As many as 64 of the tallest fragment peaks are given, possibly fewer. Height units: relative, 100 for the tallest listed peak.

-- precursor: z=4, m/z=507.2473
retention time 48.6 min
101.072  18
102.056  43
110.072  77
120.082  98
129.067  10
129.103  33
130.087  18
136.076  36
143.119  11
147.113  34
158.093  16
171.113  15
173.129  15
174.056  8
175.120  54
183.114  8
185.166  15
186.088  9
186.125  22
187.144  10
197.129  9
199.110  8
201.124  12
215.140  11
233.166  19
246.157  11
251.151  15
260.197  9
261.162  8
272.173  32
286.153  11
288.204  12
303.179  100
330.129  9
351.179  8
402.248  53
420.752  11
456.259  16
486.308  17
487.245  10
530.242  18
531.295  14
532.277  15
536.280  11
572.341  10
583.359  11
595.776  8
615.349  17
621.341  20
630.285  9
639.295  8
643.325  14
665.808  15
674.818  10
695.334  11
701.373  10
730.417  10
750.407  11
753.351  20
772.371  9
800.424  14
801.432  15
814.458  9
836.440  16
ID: NVHM[+15.9949]NDNVLHSAFEVGAR
Est. probability: 99%
Precursor error: +5.6 ppm
Intensity explained: 49%
Bond coverage: 9 of 17
From protein: GDP-L-fucose synthase (GFUS, Q13630)
Taxon: Homo sapiens
Peak labels:
101.072  18 GA-28 internal
102.056  43 imm. E
110.072  77 imm. H
120.082  98 imm. F
129.067  10 GA internal
129.103  33 ?
130.087  18 ?
136.076  36 ?
143.119  11 ?
147.113  34 ?
158.093  16 y1-17
171.113  15 ?
173.129  15 ?
174.056  8 ?
175.120  54 y1
183.114  8 ?
185.166  15 ?
186.088  9 ?
186.125  22 a2
187.144  10 ?
197.129  9 ?
199.110  8 ?
201.124  12 ?
215.140  11 ?
233.166  19 ?
246.157  11 y2
251.151  15 LH internal
260.197  9 ?
261.162  8 ?
272.173  32 ?
286.153  11 y3-17
288.204  12 ?
303.179  100 y3
330.129  9 ?
351.179  8 b3
402.248  53 y4
420.752  11 ?
456.259  16 ?
486.308  17 ?
487.245  10 y9^2
530.242  18 ?
531.295  14 y5
532.277  15 ?
536.280  11 ?
572.341  10 ?
583.359  11 ?
595.776  8 b10^2
615.349  17 ?
621.341  20 ?
630.285  9 b11-18^2
639.295  8 b11^2
643.325  14 ?
665.808  15 b12-18^2
674.818  10 ?
695.334  11 ?
701.373  10 ?
730.417  10 ?
750.407  11 ?
753.351  20 ?
772.371  9 ?
800.424  14 ?
801.432  15 ?
814.458  9 ?
836.440  16 ?
Looks chimeric with: RM[+15.9949]PELETLEIM[+15.9949]K, 3+, precursor 507.93. Ions: 147.113 = y1, 530.242 = b4, 536.280 = y4, 643.325 = b5, 750.407 = y6, 772.371 = b6

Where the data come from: The biological material was derived from Homo sapiens. Recorded for this sample: strain: U-2 OS; material: cells. The proteins underwent trypsin digestion. Instrument: Q Exactive HF (fragmentation by HCD).